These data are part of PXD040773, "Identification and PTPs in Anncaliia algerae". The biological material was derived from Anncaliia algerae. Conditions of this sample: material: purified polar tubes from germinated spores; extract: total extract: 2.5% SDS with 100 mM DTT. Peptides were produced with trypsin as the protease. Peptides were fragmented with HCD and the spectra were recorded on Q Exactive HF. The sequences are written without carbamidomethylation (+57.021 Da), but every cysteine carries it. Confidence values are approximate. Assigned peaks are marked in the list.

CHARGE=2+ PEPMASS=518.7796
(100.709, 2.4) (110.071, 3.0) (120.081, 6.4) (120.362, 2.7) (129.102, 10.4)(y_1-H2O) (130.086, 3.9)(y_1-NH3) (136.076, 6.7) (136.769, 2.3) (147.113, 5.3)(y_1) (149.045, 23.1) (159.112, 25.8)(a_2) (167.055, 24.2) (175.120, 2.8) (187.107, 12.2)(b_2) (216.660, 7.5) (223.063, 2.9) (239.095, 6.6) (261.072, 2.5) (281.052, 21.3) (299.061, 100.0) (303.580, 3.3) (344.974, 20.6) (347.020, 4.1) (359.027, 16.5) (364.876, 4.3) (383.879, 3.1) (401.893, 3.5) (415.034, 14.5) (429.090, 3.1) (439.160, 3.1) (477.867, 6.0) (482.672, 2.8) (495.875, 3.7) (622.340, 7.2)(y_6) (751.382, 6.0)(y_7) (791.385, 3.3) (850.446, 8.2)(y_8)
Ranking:
  SVVETSISSK	90%
Mods: none
Calculated mass: 1035.5448 Da
Precursor mass error: -0.2 ppm
Bond coverage: 4 of 9
Protein match: T-complex protein 1, alpha subunit (H312_01621, A0A059F1W6)
Organism: Anncaliia algerae
Precursor neutral mass: 1035.545 Da
Order taken from the database: S1-V2, T5-S9